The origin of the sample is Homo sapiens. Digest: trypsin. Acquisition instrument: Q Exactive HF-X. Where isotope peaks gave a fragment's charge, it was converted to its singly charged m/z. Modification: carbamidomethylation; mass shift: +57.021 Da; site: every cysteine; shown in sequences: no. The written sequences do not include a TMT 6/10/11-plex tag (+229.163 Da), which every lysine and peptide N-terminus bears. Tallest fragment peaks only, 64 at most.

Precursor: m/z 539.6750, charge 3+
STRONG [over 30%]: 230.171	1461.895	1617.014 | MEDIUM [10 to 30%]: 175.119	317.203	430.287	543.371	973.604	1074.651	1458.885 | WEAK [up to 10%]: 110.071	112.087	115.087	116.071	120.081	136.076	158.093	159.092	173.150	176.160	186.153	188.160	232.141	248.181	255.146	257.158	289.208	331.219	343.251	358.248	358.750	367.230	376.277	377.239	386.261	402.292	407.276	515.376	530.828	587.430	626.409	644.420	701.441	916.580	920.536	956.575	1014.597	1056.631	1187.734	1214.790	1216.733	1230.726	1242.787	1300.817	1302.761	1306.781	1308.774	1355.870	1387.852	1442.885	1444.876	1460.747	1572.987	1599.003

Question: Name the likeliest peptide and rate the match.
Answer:
1. SLITGPSKLSR - very strong

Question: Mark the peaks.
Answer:
* 175.119 = y1
* 916.580 = y6
* 973.604 = y7
* 1074.651 = y8
* 1187.734 = y9
* 1300.817 = y10
* 317.203 = b1
* 430.287 = b2
* 543.371 = b3
* 644.420 = b4
* 701.441 = b5
* 1242.787 = b8
* 1355.870 = b9
* 158.093 = y1-NH3
* 956.575 = y7-NH3
* 1056.631 = y8-H2O
* 626.409 = b4-H2O
* 289.208 = a1
* 402.292 = a2
* 515.376 = a3
* 1214.790 = a8
* 1617.014 = p
* 112.087 = imm. R-NH3
* 230.171 = cleaved tag

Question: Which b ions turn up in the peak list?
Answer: b1, b2, b3, b4, b5, b8 and b9.

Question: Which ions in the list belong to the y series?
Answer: y1, y6, y7, y8, y9 and y10.

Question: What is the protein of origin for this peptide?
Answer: Nuclear receptor corepressor 1 (NCOR1, O75376), residues 1405 to 1415.